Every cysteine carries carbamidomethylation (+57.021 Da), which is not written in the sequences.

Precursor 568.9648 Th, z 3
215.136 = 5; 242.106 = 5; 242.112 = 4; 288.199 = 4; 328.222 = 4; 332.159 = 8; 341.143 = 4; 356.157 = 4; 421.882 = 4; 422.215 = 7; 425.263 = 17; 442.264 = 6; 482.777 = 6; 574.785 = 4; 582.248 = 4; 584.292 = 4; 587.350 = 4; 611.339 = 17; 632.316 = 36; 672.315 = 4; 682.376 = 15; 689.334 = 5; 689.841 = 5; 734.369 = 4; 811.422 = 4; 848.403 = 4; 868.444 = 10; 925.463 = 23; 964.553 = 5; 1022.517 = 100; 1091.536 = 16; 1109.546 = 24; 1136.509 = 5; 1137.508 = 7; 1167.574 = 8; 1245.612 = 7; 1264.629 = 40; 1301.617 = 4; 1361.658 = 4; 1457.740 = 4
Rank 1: TLLNPGSPGGEAWHLR
Assignment confidence: leaning, 65%
Alternatives: TLLNPGSPGGEAWHIR, doubtful, 30%
The sequence fits with Ile and with Leu.
Peak identities under the best match: b2 215.14 | internal-PGS 242.11 | y2 288.20 | b3 328.22 | internal-PGGE 341.14 | internal-NPGS 356.16 | y3 425.26 | b4 442.26 | y11-H2O 2+ 574.79 | y4 611.34 | y12 2+ 632.32 | y5 682.38 | y13 2+ 689.33 | y13 2+ isotope 689.84 | y6 811.42 | y7 868.44 | y8 925.46 | y9 1022.52 | y10-H2O 1091.54 | y10 1109.55 | y12-H2O 1245.61

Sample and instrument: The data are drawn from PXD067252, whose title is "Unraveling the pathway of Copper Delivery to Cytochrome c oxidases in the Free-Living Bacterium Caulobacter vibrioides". The material is from Caulobacter vibrioides NA1000. Protease for the digest: trypsin. Mass spectrometer: timsTOF Pro.